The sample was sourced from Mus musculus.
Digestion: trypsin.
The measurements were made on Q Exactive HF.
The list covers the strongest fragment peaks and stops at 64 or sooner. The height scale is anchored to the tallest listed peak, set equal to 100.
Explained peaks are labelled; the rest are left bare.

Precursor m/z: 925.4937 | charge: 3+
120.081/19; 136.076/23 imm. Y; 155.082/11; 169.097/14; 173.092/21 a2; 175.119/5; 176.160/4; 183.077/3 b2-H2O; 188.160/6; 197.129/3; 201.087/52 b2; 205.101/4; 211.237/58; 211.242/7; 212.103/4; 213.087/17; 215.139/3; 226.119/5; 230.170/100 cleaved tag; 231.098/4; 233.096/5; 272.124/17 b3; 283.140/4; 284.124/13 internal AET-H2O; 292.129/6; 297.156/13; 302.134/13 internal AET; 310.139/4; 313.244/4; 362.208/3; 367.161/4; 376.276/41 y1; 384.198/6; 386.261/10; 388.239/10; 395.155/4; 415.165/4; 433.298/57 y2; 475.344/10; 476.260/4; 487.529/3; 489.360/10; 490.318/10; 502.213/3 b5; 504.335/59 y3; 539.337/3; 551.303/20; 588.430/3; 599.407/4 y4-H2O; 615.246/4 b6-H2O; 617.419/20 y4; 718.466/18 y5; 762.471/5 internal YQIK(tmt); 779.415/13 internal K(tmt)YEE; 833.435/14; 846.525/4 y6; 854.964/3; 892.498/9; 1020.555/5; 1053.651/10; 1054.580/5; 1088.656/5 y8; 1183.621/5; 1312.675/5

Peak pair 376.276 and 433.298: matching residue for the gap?
The spacing comes out at 57.022. That corresponds to glycine (G), residue mass 57.021.

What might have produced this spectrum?
AEAETMYQIK(tmt)YEELQTLAGK(tmt), probability 0.99

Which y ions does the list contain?
y1, y2, y3, y4, y5, y6 and y8.

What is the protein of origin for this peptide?
Keratin, type II cytoskeletal 8 (Krt8, P11679), residues 282 to 301.